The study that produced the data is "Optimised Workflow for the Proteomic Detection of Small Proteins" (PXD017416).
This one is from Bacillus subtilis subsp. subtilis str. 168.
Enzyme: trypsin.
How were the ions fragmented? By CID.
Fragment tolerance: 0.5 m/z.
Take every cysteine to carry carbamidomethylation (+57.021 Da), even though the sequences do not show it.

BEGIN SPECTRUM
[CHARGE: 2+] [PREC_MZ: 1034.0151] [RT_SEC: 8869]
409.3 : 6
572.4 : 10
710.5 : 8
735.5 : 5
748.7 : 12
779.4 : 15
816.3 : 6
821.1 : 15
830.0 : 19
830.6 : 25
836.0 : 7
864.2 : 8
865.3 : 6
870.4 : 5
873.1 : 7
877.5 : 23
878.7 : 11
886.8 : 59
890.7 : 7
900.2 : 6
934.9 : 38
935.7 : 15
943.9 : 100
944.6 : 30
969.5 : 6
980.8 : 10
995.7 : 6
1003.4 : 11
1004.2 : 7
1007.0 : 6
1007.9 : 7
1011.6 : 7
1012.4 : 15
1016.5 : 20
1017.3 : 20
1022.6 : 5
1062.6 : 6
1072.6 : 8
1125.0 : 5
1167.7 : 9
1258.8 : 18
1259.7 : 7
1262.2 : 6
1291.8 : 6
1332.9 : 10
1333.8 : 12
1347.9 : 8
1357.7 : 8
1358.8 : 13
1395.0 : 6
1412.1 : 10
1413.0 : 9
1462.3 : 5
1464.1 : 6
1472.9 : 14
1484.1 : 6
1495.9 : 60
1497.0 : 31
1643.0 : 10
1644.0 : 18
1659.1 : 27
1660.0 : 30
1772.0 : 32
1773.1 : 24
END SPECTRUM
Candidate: TPILGLDVWEHAYYLNY
Reliability: almost certain
Modified residues: none; Chemical formula: C100H139N21O27; Precursor mass error: +0.3 ppm; Explained intensity: 55%; Bond coverage: 10 of 16; Cleavage: one end was not made by the enzyme; Order not shown by the fragments: T1-L4, G5-L6, H11-A12, N16-Y17
What each peak is:
mz,ion
409.3,y3
572.4,y4
710.5,b7
735.5,y5
748.7,b13++
886.8,b15++
934.9,y15++ or b16-H2O++
943.9,y7 or b16++
995.7,b9
1072.6,y8
1125.0,b10
1258.8,y9
1259.7,y9 isotope
1332.9,b12
1357.7,y10
1472.9,y11
1495.9,b13
1497.0,b13 isotope
1643.0,y13
1659.1,b14
1660.0,b14 isotope
1772.0,b15
1773.1,b15 isotope